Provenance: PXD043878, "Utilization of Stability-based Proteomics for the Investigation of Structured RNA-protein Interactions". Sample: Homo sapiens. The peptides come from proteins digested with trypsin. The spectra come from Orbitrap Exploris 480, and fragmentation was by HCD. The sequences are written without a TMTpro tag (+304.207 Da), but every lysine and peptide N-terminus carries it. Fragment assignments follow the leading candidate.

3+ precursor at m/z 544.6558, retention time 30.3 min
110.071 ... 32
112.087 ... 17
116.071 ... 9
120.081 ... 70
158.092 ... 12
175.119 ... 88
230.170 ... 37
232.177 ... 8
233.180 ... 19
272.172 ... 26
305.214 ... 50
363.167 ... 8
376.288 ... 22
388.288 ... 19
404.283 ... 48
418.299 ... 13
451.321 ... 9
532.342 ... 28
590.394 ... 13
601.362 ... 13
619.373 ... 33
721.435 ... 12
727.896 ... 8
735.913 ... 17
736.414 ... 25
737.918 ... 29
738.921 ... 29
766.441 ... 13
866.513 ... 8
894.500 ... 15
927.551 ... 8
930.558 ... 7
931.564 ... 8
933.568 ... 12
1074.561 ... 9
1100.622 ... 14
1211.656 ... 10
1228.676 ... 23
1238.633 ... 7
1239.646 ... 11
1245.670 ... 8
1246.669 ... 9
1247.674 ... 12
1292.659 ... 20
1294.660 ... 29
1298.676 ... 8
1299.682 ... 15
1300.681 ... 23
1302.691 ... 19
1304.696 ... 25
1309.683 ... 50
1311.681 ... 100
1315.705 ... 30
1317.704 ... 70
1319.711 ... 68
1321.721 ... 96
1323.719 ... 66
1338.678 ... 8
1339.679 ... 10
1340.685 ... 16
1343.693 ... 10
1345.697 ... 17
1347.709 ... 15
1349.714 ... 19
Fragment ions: y1 +R (175.119), y4 +QMK (866.513), y6 +SF (1100.622), y7 +Q (1228.676), b1 +V (404.283), b2 +Q (532.342), b3 +S (619.373), b4 +F (766.441), b5 +Q (894.500), y1-17 (158.092), y2-17 (590.394), y3-17 (721.435), y7-17 (1211.656), b3-18 (601.362), a1 (376.288), int. QSF (363.167), imm R-17 (112.087), imm F (120.081), whole tag (305.214)
Interpretation: VQSFQMKR - 99%
Mods: only the fixed ones
Calculated monoisotopic mass: 1630.9474 Da
Mass error: -1.1 ppm
Backbone bonds with an ion: 6 of 7
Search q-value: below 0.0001
Protein: Vacuolar protein sorting-associated protein 35 (VPS35, Q96QK1)
Location: 25-32
Protein's organism: Homo sapiens